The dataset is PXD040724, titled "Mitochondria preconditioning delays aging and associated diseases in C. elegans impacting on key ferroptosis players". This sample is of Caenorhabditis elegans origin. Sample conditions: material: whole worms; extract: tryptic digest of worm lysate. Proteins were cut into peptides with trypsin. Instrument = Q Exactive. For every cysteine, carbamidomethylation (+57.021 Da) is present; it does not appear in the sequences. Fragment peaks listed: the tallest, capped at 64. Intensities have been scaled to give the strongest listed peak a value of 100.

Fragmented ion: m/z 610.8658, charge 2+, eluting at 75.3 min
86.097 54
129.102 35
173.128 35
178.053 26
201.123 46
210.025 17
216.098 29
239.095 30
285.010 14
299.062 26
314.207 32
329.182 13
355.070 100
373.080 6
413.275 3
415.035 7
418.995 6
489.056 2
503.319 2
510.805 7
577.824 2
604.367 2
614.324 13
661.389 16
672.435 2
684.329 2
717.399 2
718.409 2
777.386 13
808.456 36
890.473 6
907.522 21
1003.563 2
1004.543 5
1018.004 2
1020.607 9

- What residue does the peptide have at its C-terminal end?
  That is lysine (K).

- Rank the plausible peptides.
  {"SLLVFGTVEKK": "99%"}

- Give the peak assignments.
  immonium L/I = 86.097; b2 = 201.123; y7 = 808.456; a2 = 173.128; y1-H2O = 129.102; b3 = 314.207; y8 = 907.522; y6 = 661.389; y9 = 1020.607; y9++ = 510.805; b4 = 413.275; y4 = 503.319; y5 = 604.367; b7 = 718.409

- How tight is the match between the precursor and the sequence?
  Theory gives m/z 610.8661; the error is then -0.5 ppm.

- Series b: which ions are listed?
  b2, b3, b4 and b7.